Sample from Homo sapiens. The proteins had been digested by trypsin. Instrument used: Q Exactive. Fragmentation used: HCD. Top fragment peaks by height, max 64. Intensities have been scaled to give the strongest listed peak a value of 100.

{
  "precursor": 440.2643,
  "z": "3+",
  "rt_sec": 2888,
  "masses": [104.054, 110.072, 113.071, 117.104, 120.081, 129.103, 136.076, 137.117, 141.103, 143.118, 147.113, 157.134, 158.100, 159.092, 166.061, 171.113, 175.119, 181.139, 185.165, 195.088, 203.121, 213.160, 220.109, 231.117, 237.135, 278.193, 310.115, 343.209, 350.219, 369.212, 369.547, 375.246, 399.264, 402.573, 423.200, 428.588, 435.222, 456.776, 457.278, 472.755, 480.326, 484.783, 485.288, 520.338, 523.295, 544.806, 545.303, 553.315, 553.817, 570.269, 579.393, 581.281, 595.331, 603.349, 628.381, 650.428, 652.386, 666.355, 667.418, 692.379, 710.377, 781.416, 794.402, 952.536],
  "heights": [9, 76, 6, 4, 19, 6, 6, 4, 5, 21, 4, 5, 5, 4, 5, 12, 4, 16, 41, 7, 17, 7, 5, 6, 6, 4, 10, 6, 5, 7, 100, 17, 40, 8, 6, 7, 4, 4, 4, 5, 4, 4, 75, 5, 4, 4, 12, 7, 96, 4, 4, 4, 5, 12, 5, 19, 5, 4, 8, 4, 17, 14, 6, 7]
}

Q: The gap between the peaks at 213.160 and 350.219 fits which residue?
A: The spacing comes out at 137.059. That corresponds to histidine (H), residue mass 137.059.

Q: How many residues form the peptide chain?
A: It has 11 residues.

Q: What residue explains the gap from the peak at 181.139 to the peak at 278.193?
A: For a gap of 97.054, the match is proline (P), with residue mass 97.053.

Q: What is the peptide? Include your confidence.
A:
1. LVHGDIFR[Label:13C(6)]PPR[Label:13C(6)] - very high

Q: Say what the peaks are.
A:
110.072 Imm-H
120.081 Imm-F
181.139 y1
185.165 a2
195.088 int HG
213.160 b2
237.135 int VH
278.193 y2
310.115 int HGD
350.219 b3
369.547 y9³⁺
375.246 y3
399.264 y6²⁺
402.573 y10³⁺
423.200 int HGDI
456.776 y7²⁺
457.278 y7²⁺ isotope
485.288 y8²⁺
520.338 y4-NH3
544.806 y9-H2O²⁺
545.303 y9-NH3²⁺
553.817 y9²⁺
603.349 y10²⁺
952.536 y8-NH3